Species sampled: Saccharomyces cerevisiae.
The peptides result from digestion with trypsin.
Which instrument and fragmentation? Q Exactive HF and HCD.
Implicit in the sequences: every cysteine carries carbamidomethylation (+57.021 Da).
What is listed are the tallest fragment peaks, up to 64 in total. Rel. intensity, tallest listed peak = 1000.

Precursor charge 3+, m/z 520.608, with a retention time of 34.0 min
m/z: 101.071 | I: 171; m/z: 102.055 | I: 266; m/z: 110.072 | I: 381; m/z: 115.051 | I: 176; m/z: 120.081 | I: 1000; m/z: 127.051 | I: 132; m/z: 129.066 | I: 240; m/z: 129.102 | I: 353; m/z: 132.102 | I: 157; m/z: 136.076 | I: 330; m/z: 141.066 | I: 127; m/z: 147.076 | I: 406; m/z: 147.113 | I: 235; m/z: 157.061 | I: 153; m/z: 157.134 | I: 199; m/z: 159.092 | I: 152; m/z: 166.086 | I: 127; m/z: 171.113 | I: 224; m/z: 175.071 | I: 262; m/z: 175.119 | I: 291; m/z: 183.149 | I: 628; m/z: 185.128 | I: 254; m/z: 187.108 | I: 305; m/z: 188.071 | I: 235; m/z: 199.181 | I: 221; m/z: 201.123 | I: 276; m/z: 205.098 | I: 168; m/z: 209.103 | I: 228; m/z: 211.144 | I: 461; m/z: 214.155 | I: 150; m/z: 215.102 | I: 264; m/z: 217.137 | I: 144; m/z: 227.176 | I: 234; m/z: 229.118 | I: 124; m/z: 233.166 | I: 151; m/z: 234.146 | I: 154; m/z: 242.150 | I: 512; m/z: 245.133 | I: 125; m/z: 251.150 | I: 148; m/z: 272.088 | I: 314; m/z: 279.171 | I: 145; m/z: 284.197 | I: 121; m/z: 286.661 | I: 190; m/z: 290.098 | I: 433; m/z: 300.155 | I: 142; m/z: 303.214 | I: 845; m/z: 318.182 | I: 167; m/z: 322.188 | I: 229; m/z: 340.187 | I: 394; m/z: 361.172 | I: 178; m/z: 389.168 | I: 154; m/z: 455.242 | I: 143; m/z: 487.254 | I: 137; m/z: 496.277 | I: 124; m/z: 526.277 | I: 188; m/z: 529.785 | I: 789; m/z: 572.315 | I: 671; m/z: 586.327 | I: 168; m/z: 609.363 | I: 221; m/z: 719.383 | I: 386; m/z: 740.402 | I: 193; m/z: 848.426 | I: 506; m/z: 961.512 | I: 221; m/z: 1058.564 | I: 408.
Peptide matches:
* SSDVLPLEFPGDKR 0.99
Modifications: none; Share of listed intensity explained: 56%; Bond coverage: 10 of 13; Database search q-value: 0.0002; Protein match: Rho GDP-dissociation inhibitor (RDI1, Q12434); Neutral mass: 1558.802 Da; Specificity: one end was not made by the enzyme; Order not shown by the fragments: P10-D12
Peak assignments: 102.055 [Imm-E]; 120.081 [Imm-F]; 147.076 [a2]; 157.061 [b2-H2O]; 175.071 [b2]; 175.119 [y1]; 183.149 [int(LP-CO)]; 187.108 [int(DV-CO)]; 211.144 [int(LP)]; 215.102 [int(DV)]; 272.088 [b3-H2O]; 286.661 [y5(2+)]; 290.098 [b3]; 303.214 [y2]; 340.187 [int(PLE)]; 361.172 [a4]; 389.168 [b4]; 487.254 [int(PLEF)]; 529.785 [y9(2+)]; 572.315 [y5]; 586.327 [y10(2+)]; 719.383 [y6]; 848.426 [y7]; 961.512 [y8]; 1058.564 [y9]